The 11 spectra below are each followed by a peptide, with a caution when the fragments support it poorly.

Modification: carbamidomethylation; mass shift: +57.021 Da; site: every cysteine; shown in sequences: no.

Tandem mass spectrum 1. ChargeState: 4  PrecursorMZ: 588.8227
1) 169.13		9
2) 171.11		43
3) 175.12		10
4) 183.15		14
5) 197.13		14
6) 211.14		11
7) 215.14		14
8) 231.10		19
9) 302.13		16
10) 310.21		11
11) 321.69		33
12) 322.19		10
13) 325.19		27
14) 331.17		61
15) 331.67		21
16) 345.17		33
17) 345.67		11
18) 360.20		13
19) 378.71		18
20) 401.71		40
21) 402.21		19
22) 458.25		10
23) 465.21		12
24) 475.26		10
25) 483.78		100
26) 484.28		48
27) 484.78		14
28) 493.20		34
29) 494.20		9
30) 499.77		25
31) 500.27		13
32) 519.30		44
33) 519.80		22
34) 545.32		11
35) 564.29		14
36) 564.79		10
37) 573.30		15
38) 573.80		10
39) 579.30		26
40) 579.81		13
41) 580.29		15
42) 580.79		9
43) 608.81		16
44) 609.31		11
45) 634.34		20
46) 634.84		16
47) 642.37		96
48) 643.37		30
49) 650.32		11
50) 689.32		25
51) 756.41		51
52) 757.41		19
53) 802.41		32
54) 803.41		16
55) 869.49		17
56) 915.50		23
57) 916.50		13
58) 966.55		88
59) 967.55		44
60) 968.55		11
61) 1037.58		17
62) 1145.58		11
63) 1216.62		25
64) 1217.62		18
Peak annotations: no assignments
Top hit: unassigned

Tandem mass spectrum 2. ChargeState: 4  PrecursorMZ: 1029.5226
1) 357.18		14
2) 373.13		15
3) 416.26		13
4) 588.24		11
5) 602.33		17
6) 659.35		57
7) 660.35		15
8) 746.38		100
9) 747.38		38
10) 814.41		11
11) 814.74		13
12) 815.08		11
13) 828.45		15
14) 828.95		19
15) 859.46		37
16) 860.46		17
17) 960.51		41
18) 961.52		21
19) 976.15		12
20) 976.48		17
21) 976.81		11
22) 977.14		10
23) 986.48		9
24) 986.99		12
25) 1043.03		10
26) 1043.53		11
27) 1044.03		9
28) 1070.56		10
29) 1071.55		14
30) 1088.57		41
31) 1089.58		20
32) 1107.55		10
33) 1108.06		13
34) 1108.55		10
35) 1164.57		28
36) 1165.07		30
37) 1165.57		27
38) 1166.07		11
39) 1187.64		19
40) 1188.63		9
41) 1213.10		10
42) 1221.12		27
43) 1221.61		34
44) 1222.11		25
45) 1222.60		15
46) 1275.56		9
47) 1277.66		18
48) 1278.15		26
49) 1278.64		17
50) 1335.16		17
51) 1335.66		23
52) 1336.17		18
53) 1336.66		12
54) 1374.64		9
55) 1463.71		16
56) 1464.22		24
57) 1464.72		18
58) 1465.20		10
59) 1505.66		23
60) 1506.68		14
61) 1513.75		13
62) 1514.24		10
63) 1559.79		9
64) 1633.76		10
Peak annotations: no assignments
Top hit: unknown

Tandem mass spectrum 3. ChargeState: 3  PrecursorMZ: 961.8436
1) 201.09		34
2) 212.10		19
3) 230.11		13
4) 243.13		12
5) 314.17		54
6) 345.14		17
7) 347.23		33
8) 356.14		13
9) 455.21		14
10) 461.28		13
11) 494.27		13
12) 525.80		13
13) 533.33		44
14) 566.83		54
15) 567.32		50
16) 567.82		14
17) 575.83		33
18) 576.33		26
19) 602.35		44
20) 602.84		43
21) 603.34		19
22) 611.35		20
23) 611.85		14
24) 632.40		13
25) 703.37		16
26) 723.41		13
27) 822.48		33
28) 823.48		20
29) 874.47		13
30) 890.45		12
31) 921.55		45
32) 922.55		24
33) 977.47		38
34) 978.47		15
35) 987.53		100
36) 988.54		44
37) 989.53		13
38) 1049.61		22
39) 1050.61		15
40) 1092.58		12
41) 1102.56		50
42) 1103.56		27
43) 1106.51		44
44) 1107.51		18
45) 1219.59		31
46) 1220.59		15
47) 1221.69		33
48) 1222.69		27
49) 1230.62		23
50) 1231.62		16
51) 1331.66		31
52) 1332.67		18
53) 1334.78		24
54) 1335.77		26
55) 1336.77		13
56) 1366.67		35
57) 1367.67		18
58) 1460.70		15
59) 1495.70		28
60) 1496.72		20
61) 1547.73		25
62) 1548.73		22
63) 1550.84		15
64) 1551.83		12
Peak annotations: no assignments
Top hit: no peptide assigned

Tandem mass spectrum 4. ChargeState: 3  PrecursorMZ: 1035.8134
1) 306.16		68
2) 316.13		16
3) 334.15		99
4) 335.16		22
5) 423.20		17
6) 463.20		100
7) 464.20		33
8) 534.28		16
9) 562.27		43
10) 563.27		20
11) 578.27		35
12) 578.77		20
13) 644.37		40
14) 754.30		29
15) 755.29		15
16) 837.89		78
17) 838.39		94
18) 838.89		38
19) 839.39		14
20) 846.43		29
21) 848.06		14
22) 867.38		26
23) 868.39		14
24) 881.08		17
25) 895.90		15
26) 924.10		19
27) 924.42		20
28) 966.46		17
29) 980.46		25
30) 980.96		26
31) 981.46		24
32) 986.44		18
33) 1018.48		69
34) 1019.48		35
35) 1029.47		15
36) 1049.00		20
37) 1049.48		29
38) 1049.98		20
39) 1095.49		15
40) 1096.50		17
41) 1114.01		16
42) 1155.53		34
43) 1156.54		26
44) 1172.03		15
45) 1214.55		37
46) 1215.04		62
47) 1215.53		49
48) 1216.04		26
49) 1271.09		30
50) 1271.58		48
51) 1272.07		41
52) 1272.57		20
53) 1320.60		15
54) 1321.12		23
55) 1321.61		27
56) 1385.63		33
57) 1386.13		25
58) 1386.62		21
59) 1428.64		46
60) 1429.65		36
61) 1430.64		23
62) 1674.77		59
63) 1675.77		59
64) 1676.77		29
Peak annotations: no assignments
Top hit: no confident match

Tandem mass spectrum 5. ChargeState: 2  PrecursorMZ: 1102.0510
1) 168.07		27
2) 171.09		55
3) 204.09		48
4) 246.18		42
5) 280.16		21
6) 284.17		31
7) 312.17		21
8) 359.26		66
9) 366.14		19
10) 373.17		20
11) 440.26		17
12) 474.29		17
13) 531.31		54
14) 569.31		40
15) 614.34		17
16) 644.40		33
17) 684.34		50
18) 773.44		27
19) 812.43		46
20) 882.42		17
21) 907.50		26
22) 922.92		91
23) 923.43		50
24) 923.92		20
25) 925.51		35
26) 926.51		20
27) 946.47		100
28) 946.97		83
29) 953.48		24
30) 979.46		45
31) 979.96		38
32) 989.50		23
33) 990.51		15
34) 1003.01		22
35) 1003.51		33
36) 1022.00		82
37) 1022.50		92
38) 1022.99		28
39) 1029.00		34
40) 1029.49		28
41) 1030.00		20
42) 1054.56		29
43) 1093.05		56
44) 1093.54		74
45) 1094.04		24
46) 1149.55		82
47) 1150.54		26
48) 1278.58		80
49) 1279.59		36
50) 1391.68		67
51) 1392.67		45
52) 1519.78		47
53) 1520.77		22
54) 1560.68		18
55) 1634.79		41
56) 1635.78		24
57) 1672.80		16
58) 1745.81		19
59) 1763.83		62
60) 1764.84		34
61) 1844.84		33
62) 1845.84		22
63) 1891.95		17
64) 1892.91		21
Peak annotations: no assignments
Top hit: no reliable match

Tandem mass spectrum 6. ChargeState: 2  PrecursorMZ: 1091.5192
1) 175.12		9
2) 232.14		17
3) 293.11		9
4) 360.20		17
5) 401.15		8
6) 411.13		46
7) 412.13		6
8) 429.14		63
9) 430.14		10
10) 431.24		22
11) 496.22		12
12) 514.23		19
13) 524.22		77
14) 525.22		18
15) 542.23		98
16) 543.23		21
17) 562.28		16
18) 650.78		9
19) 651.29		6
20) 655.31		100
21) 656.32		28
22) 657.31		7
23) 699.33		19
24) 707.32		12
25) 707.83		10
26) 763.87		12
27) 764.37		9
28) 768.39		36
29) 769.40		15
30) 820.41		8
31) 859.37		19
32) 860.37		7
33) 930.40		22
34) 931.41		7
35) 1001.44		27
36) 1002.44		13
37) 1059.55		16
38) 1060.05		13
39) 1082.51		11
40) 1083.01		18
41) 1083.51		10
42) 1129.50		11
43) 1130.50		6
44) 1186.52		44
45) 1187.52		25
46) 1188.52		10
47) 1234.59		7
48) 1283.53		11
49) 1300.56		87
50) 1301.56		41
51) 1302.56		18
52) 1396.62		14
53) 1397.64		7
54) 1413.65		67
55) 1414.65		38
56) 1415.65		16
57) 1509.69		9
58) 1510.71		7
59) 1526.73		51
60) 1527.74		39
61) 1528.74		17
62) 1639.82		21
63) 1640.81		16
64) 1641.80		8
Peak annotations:
175.12 y1 +R
1300.56 y11
650.78 y11(2+)
707.83 y12(2+) +N
764.37 y13(2+) +L
429.14 b4
542.23 b5 +L
655.31 b6 +L
768.39 b7 +L
1283.53 y11-NH3
1396.62 y12-H2O
411.13 b4-H2O
524.22 b5-H2O
401.15 a4
514.23 a5
1509.69 b14-H3PO4 or y13-H2O
1082.51 prec-H2O(2+)
430.14 b4 13C
543.23 b5 13C
656.32 b6 13C
1301.56 y11 13C
Top hit: [Acetyl]-QGNSLLLNS[Phospho]AM[Oxidation]QPDLTVSR
Probability correct: 0.60
Next best: [Acetyl]-QGNSLLLNSAM[Oxidation]QPDLTVS[Phospho]R 0.25; [Acetyl]-QGNSLLLNSAM[Oxidation]QPDLT[Phospho]VSR 0.05

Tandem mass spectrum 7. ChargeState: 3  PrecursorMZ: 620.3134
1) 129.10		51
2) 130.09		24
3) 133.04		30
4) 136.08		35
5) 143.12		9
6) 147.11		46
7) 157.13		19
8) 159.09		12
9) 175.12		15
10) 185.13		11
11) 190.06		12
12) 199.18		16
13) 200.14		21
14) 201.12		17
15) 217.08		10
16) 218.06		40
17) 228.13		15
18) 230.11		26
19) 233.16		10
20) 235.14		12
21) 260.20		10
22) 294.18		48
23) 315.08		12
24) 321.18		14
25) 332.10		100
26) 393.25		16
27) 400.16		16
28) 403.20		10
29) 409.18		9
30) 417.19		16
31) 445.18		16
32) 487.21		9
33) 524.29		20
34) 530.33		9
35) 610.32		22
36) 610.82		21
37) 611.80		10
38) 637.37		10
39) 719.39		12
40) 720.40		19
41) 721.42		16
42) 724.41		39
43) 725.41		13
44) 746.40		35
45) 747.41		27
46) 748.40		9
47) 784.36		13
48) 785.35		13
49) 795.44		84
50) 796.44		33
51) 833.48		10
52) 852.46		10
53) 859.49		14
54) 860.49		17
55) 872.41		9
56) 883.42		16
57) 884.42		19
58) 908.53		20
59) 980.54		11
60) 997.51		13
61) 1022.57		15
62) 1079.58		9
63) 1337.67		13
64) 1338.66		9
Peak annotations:
147.11 y1 +K
260.20 y2 +I
487.21 y4 +RA
795.44 y13(2+)
136.08 b2(2+) +RI
417.19 b3 +F
637.37 y11-H3PO4(2+)
746.40 y13-H3PO4(2+)
400.16 b3-NH3
129.10 a1 or y1-H2O
Top hit: RIFATES[Phospho]LNMERAIK
Probability correct: 0.55
Next best: RIFAT[Phospho]ESLNMERAIK 0.35

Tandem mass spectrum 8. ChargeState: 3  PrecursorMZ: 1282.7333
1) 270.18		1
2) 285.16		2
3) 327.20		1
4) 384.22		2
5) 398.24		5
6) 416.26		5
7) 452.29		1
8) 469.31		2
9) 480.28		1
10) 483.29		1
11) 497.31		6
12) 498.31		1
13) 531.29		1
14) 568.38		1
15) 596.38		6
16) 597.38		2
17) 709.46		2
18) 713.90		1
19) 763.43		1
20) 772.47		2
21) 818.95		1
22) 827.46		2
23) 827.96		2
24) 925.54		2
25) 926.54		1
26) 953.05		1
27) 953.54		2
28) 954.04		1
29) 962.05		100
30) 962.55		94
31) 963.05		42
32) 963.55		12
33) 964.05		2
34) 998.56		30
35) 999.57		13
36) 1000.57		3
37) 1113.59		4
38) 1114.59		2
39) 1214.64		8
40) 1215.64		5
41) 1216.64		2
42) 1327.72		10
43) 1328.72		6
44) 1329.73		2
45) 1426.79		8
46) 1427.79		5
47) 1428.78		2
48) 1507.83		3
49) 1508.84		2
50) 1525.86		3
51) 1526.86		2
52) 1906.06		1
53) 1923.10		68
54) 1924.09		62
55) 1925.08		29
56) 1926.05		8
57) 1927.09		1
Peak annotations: no assignments
Top hit: none found

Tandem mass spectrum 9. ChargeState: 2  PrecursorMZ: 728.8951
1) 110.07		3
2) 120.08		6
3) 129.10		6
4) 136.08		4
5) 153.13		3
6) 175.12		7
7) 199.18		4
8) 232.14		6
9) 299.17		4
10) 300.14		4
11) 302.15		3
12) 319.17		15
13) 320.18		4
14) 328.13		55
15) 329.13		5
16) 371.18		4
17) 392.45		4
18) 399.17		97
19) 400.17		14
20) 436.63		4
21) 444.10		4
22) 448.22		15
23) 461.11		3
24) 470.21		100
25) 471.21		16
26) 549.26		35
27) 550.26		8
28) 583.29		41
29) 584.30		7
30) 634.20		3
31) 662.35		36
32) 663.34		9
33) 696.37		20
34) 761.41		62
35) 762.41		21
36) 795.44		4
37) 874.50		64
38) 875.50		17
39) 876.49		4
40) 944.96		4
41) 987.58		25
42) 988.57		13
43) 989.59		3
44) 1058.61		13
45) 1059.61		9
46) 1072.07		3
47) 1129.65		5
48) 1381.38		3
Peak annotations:
175.12 y1 +R
232.14 y2 +G
399.17 y3 +S[Phospho]
761.41 y6 +HPK
874.50 y7 +I
987.58 y8 +L
470.21 b4
583.29 b5 +L
696.37 b6 +I
1058.61 b9 +HPK
110.07 imm(H)
400.17 y3 13C
471.21 b4 13C
584.30 b5 13C
762.41 y6 13C
875.50 y7 13C
988.57 y8 13C
1059.61 b9 13C
Top hit: [Acetyl]-ITGRLIHPKS[Phospho]GR
Probability correct: 0.95
Next best: none

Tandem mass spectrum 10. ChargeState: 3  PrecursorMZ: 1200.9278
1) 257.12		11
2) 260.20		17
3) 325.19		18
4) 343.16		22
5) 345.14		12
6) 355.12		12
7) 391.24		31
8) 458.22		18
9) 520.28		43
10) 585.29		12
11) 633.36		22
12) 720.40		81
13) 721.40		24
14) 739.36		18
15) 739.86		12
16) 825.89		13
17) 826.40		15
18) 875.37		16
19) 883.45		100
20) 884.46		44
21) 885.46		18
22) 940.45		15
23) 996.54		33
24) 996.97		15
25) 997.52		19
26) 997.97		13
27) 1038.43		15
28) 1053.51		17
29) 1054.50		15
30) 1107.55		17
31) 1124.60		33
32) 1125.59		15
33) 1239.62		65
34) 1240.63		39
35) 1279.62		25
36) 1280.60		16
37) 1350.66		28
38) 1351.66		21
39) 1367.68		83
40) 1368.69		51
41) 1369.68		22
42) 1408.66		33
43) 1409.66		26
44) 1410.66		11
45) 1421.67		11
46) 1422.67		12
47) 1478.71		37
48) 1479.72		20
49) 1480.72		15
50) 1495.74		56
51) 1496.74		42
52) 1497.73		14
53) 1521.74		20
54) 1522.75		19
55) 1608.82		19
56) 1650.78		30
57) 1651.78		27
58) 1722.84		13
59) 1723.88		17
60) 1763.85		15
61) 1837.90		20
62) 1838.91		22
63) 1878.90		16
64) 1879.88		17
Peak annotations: no assignments
Top hit: no confident match

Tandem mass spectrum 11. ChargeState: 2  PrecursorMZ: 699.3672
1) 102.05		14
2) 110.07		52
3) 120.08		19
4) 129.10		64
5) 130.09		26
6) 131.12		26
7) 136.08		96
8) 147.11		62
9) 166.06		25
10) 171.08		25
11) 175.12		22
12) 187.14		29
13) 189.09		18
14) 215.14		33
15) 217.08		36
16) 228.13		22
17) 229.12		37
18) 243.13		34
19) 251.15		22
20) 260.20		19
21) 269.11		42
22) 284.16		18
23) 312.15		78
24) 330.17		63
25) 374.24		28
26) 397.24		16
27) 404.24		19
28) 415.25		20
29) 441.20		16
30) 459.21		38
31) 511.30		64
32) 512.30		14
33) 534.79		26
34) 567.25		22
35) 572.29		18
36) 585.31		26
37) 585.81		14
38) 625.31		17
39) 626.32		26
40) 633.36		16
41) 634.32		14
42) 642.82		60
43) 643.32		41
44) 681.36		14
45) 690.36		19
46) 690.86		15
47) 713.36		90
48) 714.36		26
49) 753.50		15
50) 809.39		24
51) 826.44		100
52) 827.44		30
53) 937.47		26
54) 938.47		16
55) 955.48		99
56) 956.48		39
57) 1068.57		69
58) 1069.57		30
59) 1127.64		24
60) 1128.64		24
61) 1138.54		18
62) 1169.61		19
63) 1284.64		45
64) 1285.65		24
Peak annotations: no assignments
Top hit: none found

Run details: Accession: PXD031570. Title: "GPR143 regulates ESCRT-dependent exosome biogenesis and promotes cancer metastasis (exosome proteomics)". Source organism: Homo sapiens. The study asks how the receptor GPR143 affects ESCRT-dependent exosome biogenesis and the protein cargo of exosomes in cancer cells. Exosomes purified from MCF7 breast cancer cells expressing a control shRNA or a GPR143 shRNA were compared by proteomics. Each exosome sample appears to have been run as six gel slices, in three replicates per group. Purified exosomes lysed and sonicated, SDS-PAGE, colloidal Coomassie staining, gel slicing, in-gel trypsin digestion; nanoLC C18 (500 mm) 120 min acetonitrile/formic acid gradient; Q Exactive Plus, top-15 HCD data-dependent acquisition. Fragment m/z values are accurate only to about 0.5.